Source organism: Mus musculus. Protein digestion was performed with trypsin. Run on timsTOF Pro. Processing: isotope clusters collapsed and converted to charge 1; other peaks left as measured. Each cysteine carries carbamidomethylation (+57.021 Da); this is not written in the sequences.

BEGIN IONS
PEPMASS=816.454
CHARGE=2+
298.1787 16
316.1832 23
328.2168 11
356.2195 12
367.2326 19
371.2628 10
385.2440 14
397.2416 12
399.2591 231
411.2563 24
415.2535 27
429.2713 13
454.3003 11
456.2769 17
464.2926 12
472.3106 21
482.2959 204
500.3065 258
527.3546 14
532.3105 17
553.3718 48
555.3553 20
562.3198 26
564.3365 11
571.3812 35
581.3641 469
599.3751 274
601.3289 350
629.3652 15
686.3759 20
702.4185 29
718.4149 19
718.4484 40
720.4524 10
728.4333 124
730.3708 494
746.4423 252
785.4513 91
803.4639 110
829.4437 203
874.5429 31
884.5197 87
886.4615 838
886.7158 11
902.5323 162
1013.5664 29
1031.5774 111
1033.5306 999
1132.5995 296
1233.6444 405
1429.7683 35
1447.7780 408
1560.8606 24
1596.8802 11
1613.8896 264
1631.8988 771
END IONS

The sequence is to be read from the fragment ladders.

The precursor is at m/z 816.454, its charge is 2+, and its neutral mass is 1630.893 Da.

Take water plus a proton (19.018) as the start and read the y series from the C-terminus:
y? 601.3289: +582.3111 = a stretch that the mass alone does not identify
y? 730.3708: +129.0419 = E
y? 829.4437: +99.0729 = V
y? 886.4615: +57.0178 = G
y? 1033.5306: +147.0691 = F
y? 1132.5995: +99.0689 = V
y? 1233.6444: +101.0449 = T
y? 1447.7780: +214.1336 = a gap that could be L/I + T
y? 1560.8606: +113.0826 = L/I
Mass difference, last y ion to MH+: 71.04 = A

The b ions, taken from the N-terminus, build up from a proton (1.007):
b? 399.2591: +398.2518 = a stretch that the mass alone does not identify
b? 500.3065: +101.0474 = T
b? 599.3751: +99.0686 = V
b? 746.4423: +147.0672 = F
b? 803.4639: +57.0216 = G
b? 902.5323: +99.0684 = V
b? 1031.5774: +129.0451 = E
Subtracting water and the last b ion from MH+: 582.31 = a stretch that the mass alone does not identify

From these steps alone: AL{214.1336}TVFGVE{582.3111}. Leu and Ile weigh the same, so both are written L.

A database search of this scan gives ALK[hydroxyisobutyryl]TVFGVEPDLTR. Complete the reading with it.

K[hydroxyisobutyryl] weighs 214.132, for the gap of 214.1336.
PDLTR weighs 582.313, for the gap of 582.3111.
Peptide mass: 1630.893 Da (calculated).

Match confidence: fairly confident
Explained peaks:
ion	m/z
int(K[hydroxyisobutyryl]T)	316.1832
a3	371.2628
int(K[hydroxyisobutyryl]TV-18)	397.2416
b3	399.2591
int(LK[hydroxyisobutyryl]T-18)	411.2563
int(K[hydroxyisobutyryl]TV)	415.2535
int(LK[hydroxyisobutyryl]T)	429.2713
a4	472.3106
b4-18	482.2959
b4	500.3065
int(K[hydroxyisobutyryl]TVF)	562.3198
a5	571.3812
b5-18	581.3641
b5	599.3751
y5	601.3289
a6	718.4484
b6-18	728.4333
y6	730.3708
b6	746.4423
b7-18	785.4513
b7	803.4639
y7	829.4437
a8	874.5429
b8-18	884.5197
y8	886.4615
b8	902.5323
b9-18	1013.5664
b9	1031.5774
y9	1033.5306
y10	1132.5995
y11	1233.6444
y12-18	1429.7683
y12	1447.7780
y13	1560.8606
prec	1631.8988